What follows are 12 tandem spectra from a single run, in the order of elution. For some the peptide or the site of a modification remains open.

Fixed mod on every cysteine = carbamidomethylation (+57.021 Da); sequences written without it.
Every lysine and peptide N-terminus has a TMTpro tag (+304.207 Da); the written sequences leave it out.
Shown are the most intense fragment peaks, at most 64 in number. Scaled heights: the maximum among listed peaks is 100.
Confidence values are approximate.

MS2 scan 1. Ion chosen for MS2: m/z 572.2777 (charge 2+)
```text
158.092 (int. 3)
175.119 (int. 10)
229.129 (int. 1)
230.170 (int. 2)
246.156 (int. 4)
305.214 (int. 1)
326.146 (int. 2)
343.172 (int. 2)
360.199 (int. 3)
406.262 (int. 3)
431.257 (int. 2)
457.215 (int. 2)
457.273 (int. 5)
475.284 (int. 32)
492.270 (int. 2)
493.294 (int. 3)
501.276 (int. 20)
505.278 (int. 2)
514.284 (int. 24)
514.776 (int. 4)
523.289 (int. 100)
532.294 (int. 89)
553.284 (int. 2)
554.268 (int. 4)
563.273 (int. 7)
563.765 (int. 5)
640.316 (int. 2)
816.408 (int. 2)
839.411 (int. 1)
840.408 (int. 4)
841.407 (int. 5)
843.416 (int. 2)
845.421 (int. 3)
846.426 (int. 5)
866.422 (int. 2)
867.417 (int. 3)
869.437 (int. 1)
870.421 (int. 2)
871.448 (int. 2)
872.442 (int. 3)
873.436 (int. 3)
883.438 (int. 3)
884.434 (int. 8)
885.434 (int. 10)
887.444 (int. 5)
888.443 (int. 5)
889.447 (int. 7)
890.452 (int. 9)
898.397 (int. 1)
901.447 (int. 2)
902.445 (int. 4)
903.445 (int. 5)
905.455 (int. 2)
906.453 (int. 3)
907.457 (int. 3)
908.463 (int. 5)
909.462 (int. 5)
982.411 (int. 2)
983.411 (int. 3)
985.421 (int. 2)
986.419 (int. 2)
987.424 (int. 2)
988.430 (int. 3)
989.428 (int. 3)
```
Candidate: TS[Phospho]PNNAR
Assignment confidence: almost certain, 99%
Theoretical neutral mass: 1142.5406 Da
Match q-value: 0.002
Organism: Homo sapiens
Peak annotations: 523.289 -> precursor-H3PO4++ | 475.284 -> b2-H3PO4 | 175.119 -> y1 | 563.273 -> precursor-H2O++ | 563.765 -> precursor-NH3++ | 554.268 -> y5-NH3 | 246.156 -> y2 | 360.199 -> y3 | 406.262 -> b1 | 158.092 -> y1-NH3 | 640.316 -> y6-H3PO4 | 343.172 -> y3-NH3 | 457.215 -> y4-NH3 | 326.146 -> PNN internal | 229.129 -> y2-NH3 | 898.397 -> b5 | 305.214 -> tag ion

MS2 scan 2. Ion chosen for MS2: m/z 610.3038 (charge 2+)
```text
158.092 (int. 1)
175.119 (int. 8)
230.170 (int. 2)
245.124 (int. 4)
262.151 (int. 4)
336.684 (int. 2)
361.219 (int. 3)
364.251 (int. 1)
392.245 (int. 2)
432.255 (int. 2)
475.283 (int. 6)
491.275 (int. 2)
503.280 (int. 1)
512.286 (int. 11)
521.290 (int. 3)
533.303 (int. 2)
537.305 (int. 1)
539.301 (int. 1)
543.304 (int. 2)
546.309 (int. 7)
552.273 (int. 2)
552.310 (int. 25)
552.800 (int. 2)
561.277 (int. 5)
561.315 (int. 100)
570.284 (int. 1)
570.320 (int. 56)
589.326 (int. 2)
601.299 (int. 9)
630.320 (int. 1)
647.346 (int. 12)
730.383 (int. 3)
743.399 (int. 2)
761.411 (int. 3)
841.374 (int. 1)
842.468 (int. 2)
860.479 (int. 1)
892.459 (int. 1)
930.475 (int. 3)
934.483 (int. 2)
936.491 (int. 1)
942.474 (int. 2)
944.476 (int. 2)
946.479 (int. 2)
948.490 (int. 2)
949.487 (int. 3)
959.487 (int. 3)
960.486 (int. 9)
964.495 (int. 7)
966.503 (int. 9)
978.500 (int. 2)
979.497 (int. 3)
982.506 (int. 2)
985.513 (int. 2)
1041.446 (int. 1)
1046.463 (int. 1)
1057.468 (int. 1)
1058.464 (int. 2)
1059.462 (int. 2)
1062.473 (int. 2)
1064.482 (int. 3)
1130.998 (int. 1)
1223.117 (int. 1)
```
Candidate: ST[Phospho]NTAVSR
Assignment confidence: highly likely, 95%
Theoretical neutral mass: 1218.5930 Da
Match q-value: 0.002
Organism: Homo sapiens
Peak annotations: 561.315 -> precursor-H3PO4++ | 647.346 -> y6 | 601.299 -> precursor-H2O++ | 175.119 -> y1 | 475.283 -> b2-H3PO4 | 245.124 -> y2-NH3 | 262.151 -> y2 | 361.219 -> y3 | 730.383 -> y7-H3PO4 | 761.411 -> b5-H3PO4 | 392.245 -> b1 | 432.255 -> y4 | 589.326 -> b3-H3PO4 | 533.303 -> y5 | 841.374 -> b5-H2O | 860.479 -> b6-H3PO4 | 630.320 -> y6-NH3 | 158.092 -> y1-NH3 | 364.251 -> a1

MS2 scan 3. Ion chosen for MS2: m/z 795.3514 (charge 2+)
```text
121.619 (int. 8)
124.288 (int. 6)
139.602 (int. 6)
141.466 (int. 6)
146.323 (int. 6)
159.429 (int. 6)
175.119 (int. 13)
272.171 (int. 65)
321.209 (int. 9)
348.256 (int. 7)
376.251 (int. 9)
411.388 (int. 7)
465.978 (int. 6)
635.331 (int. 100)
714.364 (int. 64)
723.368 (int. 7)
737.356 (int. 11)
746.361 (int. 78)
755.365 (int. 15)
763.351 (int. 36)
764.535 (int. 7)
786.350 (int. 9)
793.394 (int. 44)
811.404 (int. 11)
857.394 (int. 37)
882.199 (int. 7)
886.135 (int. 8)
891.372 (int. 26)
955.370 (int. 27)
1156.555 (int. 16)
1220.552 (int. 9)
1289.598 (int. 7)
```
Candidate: ASGDPGASGM[Oxidation]S[Phospho]PR
Assignment confidence: more likely than not, 80%
Other contenders: ASGDPGAS[Phospho]GM[Oxidation]SPR (less likely, 10%)
The doubt is over which residue is modified.
Organism: Homo sapiens
Peak annotations for the leading candidate: 635.331 -> b4 | 746.361 -> precursor-H3PO4++ | 272.171 -> y2 | 857.394 -> y9-H3PO4 | 763.351 -> precursor-CH4SO++ | 955.370 -> y9 | 891.372 -> y9-CH4SO | 175.119 -> y1 | 1220.552 -> b11-H3PO4 | 376.251 -> b1 | 786.350 -> precursor-H2O++ | 348.256 -> a1

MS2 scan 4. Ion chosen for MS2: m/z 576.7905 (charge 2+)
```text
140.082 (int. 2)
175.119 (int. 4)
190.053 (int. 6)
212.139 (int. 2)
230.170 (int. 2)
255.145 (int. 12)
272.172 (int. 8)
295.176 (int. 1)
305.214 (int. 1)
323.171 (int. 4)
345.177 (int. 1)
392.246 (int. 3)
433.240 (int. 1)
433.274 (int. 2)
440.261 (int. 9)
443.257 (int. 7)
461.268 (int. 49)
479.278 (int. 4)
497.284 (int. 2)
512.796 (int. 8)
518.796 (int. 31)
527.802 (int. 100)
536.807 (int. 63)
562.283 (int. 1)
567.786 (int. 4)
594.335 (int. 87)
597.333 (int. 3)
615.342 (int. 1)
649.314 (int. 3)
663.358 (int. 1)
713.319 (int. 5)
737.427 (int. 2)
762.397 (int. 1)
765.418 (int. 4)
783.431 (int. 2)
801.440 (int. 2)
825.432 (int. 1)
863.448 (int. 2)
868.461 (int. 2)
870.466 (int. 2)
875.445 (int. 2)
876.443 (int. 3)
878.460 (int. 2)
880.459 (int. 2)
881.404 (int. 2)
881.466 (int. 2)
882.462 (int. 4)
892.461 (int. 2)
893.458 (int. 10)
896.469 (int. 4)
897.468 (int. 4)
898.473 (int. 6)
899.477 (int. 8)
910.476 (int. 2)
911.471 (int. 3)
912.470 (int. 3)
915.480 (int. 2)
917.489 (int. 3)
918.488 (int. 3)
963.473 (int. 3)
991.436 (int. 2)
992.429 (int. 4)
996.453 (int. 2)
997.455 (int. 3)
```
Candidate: SS[Phospho]PGPAPR
Assignment confidence: almost certain, 99%
Theoretical neutral mass: 1151.5661 Da
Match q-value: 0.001
Organism: Homo sapiens
Peak annotations: 527.802 -> precursor-H3PO4++ | 594.335 -> y6 | 461.268 -> b2-H3PO4 | 255.145 -> y2-NH3 | 440.261 -> y4 | 272.172 -> y2 | 713.319 -> b4 | 175.119 -> y1 | 567.786 -> precursor-H2O++ | 323.171 -> PGPA internal | 392.246 -> b1 | 497.284 -> y5 | 783.431 -> b6-H3PO4 | 881.404 -> b6 | 305.214 -> tag ion | 615.342 -> b4-H3PO4 | 663.358 -> y7-H3PO4

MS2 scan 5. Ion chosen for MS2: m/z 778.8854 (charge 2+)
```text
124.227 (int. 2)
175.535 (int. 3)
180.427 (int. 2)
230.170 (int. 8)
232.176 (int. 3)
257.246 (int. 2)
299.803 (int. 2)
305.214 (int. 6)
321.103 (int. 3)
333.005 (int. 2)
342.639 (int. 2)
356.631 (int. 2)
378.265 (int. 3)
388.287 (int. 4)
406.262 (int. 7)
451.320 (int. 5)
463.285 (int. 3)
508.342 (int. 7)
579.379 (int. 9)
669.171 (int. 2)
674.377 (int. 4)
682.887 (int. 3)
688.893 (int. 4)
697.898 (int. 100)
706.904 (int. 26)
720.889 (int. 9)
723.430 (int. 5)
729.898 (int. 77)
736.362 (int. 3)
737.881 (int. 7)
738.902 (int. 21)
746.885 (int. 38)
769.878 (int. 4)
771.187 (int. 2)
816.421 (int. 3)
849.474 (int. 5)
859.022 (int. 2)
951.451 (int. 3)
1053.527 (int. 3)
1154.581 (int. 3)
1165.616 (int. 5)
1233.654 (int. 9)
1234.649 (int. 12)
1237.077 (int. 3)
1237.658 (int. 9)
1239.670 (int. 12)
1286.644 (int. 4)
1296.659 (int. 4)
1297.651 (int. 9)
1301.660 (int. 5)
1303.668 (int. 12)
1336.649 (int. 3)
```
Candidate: TGM[Oxidation]GS[Phospho]GSAGK
Assignment confidence: highly likely, 95%
Theoretical neutral mass: 1555.7563 Da
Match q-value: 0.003
Organism: Homo sapiens
Peak annotations: 729.898 -> precursor-H3PO4++ | 746.885 -> precursor-CH4SO++ | 579.379 -> y3 | 406.262 -> b1 | 508.342 -> y2 | 305.214 -> tag ion | 451.320 -> y1 | 849.474 -> y7-H3PO4 | 723.430 -> y5 | 769.878 -> precursor-H2O++ | 951.451 -> b8-H3PO4 | 1053.527 -> y9-H3PO4 | 736.362 -> b5-H3PO4 | 463.285 -> b2 | 378.265 -> a1

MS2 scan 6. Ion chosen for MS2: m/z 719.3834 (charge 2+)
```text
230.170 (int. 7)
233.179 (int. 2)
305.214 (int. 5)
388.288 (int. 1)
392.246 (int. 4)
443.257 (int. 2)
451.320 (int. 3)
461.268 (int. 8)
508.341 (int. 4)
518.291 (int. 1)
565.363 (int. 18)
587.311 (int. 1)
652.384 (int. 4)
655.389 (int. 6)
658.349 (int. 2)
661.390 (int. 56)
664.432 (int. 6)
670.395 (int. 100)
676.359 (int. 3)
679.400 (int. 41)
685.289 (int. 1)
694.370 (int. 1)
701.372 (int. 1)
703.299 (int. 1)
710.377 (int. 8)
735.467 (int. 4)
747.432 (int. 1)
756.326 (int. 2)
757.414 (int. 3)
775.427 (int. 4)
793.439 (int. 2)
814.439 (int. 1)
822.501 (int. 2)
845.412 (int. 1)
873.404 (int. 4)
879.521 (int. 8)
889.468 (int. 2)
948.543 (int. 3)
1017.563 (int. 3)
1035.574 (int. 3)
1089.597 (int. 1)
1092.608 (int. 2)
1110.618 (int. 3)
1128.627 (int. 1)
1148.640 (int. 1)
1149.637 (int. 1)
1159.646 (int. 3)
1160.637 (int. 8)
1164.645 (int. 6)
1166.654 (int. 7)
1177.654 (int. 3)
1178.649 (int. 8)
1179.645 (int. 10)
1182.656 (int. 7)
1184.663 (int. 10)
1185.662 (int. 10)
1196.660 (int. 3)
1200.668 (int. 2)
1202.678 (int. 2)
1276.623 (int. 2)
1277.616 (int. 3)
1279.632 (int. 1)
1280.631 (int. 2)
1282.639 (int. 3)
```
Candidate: SS[Phospho]GSAVGGK
Assignment confidence: highly likely, 95%
Theoretical neutral mass: 1436.7522 Da
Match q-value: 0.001
Organism: Homo sapiens
Peak annotations: 670.395 -> precursor-H3PO4++ | 565.363 -> y3 | 879.521 -> y7 | 710.377 -> precursor-H2O++ | 461.268 -> b2-H3PO4 | 664.432 -> y4 | 305.214 -> tag ion | 775.427 -> b6-H3PO4 | 873.404 -> b6 | 735.467 -> y5 | 392.246 -> b1 | 508.341 -> y2 | 676.359 -> b5-H3PO4 | 451.320 -> y1 | 948.543 -> y8-H3PO4 | 756.326 -> b5-H2O | 822.501 -> y6 | 889.468 -> b8-H3PO4 | 685.289 -> b4-H2O | 845.412 -> a6 | 703.299 -> b4 | 518.291 -> b3-H3PO4

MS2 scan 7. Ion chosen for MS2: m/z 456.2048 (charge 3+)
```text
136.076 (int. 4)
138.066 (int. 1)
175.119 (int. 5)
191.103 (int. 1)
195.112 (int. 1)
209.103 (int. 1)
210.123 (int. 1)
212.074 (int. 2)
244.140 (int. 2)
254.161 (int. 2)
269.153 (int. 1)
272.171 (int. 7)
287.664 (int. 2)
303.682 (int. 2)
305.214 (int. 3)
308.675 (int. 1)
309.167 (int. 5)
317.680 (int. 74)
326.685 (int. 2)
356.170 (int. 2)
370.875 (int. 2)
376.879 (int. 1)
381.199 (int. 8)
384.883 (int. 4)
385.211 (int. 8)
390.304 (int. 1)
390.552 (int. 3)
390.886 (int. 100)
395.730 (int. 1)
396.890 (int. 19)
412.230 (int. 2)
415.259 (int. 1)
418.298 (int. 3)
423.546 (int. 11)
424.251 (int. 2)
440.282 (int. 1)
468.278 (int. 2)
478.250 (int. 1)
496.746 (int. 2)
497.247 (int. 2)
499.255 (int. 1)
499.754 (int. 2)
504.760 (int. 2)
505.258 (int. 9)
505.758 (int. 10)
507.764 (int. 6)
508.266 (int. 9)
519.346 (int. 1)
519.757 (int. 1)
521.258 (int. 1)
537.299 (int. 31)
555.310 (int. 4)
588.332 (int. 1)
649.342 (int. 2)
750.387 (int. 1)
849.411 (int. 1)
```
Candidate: YS[Phospho]PRHS[Phospho]R
Assignment confidence: almost certain, 99%
Theoretical neutral mass: 1365.5917 Da
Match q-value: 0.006
Organism: Homo sapiens
Peak annotations: 317.680 -> y5-H3PO4++ | 537.299 -> b2-H3PO4 | 423.546 -> precursor-H3PO4+++ | 381.199 -> y3-H3PO4 | 175.119 -> y1 | 136.076 -> imm Y | 305.214 -> tag ion | 244.140 -> y2-H3PO4 | 468.278 -> b1 | 395.730 -> b4-H3PO4++ | 191.103 -> y3-H3PO4++ | 440.282 -> a1 | 269.153 -> y4-H3PO4++

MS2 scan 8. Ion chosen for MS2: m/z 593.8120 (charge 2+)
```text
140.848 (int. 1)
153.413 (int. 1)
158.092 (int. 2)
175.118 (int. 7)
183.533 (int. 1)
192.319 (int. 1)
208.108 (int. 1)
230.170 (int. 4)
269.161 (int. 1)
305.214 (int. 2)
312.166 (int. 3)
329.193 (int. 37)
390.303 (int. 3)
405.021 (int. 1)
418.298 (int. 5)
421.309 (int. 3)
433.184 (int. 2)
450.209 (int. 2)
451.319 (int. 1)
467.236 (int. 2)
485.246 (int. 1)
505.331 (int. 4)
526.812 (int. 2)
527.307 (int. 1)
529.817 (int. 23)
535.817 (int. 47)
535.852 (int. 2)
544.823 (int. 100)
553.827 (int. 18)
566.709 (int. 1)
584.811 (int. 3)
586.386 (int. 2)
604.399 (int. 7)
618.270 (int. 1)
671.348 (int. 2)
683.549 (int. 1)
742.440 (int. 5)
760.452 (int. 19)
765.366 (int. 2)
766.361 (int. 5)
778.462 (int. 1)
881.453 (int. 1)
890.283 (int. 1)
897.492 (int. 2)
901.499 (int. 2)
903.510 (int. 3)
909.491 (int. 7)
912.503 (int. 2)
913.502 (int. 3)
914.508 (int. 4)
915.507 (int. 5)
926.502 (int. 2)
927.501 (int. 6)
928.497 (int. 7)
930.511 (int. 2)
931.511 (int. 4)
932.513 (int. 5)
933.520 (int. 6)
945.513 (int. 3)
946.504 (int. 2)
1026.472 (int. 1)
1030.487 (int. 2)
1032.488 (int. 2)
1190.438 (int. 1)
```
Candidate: ISVSS[Phospho]PGR
Assignment confidence: highly likely, 90%
Theoretical neutral mass: 1185.6079 Da
Organism: Homo sapiens
Peak annotations: 544.823 -> precursor-H3PO4++ | 329.193 -> y3 | 760.452 -> b5-H3PO4 | 175.118 -> y1 | 604.399 -> b3 | 418.298 -> b1 | 505.331 -> b2 | 390.303 -> a1 | 312.166 -> y3-NH3 | 584.811 -> precursor-H2O++ | 305.214 -> tag ion | 671.348 -> y7-H3PO4 | 586.386 -> b3-H2O | 158.092 -> y1-NH3 | 485.246 -> y5-H3PO4

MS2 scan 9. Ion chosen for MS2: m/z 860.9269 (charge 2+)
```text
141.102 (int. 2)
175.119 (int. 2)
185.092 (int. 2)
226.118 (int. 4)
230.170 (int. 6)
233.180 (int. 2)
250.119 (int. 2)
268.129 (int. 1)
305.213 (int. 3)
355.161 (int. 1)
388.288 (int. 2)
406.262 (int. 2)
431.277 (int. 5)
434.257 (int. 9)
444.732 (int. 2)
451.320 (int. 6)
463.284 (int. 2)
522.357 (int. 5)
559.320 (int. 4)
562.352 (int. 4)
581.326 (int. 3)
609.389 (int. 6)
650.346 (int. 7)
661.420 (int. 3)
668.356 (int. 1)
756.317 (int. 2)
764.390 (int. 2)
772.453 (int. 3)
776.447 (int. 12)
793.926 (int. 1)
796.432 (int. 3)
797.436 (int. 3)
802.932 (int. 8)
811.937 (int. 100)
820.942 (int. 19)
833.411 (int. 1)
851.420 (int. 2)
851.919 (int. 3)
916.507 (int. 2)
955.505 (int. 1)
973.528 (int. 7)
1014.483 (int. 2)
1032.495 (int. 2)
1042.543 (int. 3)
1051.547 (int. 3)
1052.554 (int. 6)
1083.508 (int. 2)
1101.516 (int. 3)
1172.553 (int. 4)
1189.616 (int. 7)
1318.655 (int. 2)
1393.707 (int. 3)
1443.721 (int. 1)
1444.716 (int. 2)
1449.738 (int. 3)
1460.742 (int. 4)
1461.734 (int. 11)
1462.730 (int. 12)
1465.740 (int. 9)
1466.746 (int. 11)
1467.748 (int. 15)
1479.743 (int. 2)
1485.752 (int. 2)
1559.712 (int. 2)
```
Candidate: EFS[Phospho]GGSYSAK
Assignment confidence: almost certain, 98%
Theoretical neutral mass: 1719.8366 Da
Organism: Homo sapiens
Peak annotations: 811.937 -> precursor-H3PO4++ | 434.257 -> b1 | 973.528 -> y7 | 650.346 -> b3-H3PO4 | 1189.616 -> y9-H3PO4 | 451.320 -> y1 | 609.389 -> y3 | 522.357 -> y2 | 1172.553 -> b9-H3PO4 | 1042.543 -> y8-H3PO4 | 581.326 -> b2 | 1101.516 -> b8-H3PO4 | 772.453 -> y4 | 305.213 -> tag ion | 851.919 -> precursor-H2O++ | 406.262 -> a1 | 1014.483 -> b7-H3PO4 | 916.507 -> y6 | 851.420 -> b6-H3PO4 | 764.390 -> b5-H3PO4

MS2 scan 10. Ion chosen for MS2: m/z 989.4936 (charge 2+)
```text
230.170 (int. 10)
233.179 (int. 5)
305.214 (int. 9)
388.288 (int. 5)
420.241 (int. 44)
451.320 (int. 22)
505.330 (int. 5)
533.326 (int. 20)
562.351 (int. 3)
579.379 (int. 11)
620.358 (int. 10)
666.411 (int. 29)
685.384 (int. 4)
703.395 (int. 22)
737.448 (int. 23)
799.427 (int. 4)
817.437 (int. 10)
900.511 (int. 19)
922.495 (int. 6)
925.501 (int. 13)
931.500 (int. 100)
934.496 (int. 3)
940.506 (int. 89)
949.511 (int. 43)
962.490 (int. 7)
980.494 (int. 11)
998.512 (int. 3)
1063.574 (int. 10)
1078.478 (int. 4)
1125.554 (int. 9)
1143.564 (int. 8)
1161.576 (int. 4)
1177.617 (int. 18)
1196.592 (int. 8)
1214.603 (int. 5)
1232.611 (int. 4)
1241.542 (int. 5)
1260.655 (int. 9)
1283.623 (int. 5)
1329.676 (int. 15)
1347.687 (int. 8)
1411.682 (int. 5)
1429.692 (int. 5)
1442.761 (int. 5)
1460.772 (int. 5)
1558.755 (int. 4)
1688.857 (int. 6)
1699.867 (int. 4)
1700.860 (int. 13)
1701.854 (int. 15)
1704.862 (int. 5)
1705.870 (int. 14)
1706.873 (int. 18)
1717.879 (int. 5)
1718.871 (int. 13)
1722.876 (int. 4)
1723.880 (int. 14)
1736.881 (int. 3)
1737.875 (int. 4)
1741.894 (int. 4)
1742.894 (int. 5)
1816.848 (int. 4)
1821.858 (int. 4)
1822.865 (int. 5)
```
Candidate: DIST[Phospho]NYYASQK
Assignment confidence: almost certain, 99%
Theoretical neutral mass: 1976.9742 Da
Organism: Homo sapiens
Peak annotations: 940.506 -> precursor-H3PO4++ | 420.241 -> b1 | 666.411 -> y3 | 737.448 -> y4 | 703.395 -> b4-H3PO4 | 451.320 -> y1 | 533.326 -> b2 | 900.511 -> y5 | 1177.617 -> y7 | 980.494 -> precursor-H2O++ | 579.379 -> y2 | 620.358 -> b3 | 1063.574 -> y6 | 817.437 -> b5-H3PO4 | 1260.655 -> y8-H3PO4 | 305.214 -> tag ion | 1347.687 -> y9-H3PO4 | 1143.564 -> b7-H3PO4 | 1214.603 -> b8-H3PO4 | 1429.692 -> b10-H3PO4 | 1241.542 -> b7 | 1460.772 -> y10-H3PO4 | 505.330 -> a2 | 1078.478 -> b6 | 1558.755 -> y10 | 562.351 -> y2-NH3

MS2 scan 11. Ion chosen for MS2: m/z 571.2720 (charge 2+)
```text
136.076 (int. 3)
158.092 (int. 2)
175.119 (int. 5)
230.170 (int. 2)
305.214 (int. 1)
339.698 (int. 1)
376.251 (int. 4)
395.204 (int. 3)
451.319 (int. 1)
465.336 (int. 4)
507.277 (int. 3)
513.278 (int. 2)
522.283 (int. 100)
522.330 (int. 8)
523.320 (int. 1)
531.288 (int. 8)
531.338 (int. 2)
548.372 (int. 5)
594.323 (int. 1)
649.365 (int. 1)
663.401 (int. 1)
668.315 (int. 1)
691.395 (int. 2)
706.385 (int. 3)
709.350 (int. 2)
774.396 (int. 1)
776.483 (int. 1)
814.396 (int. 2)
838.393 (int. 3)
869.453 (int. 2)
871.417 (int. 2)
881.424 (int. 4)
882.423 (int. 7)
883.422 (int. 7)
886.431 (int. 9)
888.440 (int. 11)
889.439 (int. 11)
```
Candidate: AFGS[Phospho]GYR
Assignment confidence: almost certain, 98%
Theoretical neutral mass: 1140.5290 Da
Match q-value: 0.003
Organism: Homo sapiens
Peak annotations: 522.283 -> precursor-H3PO4++ | 175.119 -> y1 | 376.251 -> b1 | 706.385 -> b5-H3PO4 | 136.076 -> imm Y | 395.204 -> y3 | 869.453 -> b6-H3PO4 | 158.092 -> y1-NH3 | 668.315 -> y6-H3PO4 | 649.365 -> b4-H3PO4 | 523.320 -> b2 | 305.214 -> tag ion

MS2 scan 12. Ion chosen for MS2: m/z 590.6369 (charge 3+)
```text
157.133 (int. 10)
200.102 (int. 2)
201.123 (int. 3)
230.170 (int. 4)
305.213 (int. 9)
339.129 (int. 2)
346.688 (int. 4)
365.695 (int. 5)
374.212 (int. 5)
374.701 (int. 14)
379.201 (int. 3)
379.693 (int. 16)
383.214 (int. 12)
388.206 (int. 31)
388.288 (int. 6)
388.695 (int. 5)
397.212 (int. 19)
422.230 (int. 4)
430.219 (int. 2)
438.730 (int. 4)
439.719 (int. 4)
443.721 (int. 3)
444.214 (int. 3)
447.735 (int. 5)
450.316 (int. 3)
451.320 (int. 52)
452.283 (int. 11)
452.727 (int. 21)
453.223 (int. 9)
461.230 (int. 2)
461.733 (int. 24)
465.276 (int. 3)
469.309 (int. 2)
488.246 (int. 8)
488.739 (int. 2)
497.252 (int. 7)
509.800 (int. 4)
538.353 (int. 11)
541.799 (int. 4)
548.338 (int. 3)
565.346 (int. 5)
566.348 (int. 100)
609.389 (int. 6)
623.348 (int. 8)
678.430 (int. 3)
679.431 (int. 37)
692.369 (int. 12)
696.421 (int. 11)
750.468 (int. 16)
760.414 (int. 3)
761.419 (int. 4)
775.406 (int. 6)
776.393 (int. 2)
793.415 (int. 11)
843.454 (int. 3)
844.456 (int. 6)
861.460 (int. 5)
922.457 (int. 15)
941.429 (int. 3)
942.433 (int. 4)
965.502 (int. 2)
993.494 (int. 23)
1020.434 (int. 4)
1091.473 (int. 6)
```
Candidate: FNGS[Phospho]TEALDK
Assignment confidence: highly likely, 95%
Theoretical neutral mass: 1768.8894 Da
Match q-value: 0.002
Organism: Homo sapiens
Peak annotations: 566.348 -> y2 | 451.320 -> y1 | 679.431 -> y3 | 993.494 -> b7-H3PO4 | 750.468 -> y4 | 922.457 -> b6-H3PO4 | 692.369 -> b4-H3PO4 | 452.283 -> b1 | 793.415 -> b5-H3PO4 | 305.213 -> tag ion | 623.348 -> b3 | 1091.473 -> b7 | 1020.434 -> b6 | 548.338 -> y2-H2O

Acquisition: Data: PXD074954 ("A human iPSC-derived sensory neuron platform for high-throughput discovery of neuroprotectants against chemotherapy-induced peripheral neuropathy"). Material from Homo sapiens was analysed. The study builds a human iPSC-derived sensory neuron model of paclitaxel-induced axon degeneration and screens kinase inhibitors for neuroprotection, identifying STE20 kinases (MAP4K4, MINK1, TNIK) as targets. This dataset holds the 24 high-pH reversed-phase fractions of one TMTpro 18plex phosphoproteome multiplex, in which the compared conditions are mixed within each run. Protein digestion was performed with trypsin. The instrument was Orbitrap Ascend, and the fragmentation method was HCD.